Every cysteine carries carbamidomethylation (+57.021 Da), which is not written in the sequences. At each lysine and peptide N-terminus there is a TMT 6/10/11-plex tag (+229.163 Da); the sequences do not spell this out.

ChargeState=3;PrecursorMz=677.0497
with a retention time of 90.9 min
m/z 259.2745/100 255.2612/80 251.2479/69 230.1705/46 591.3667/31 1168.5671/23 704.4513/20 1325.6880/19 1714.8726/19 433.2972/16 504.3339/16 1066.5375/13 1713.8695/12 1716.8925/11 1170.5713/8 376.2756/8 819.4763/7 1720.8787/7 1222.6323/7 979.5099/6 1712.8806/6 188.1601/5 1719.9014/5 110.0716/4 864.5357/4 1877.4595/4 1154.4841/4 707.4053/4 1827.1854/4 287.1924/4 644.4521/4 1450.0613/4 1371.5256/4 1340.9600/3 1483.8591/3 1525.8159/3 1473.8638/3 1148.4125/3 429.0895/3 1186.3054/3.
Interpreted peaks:
376.28  y1
433.30  y2
504.33  y3
591.37  y4
704.45  y5
819.48  y6
979.51  y7
1066.54  y8
1222.63  y10
287.19  b1
644.45  b2
864.54  b4
1325.69  b8
1525.82  b10
230.17  intact tag
Likeliest peptide: GKYGVSCDLSAGK - 0.99
Modified residues: only the fixed ones; Chemical formula: C80[13C]12H152N19[15N]3O26S; Calculated monoisotopic mass: 2028.1282 Da; Intensity explained: 34%; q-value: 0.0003; Protein: Sulfhydryl light chain (MGAL_10B030682, A0A8B6HRK0); Protein positions: 515-527; Observed mass: 2028.127 Da; Order not fixed by the main ion series: none

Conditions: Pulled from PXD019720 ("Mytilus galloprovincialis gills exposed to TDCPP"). Source species: Mytilus galloprovincialis. Sample details: run type: fraction series; material: gills; mixed conditions: control, solvent control (acetone) and TDCPP 10 µg/L at 7 and 28 days; extract: high pH reversed-phase peptide fraction; fraction: fraction 6. The enzyme used for digestion was trypsin. Analysis was carried out on LTQ Orbitrap Elite.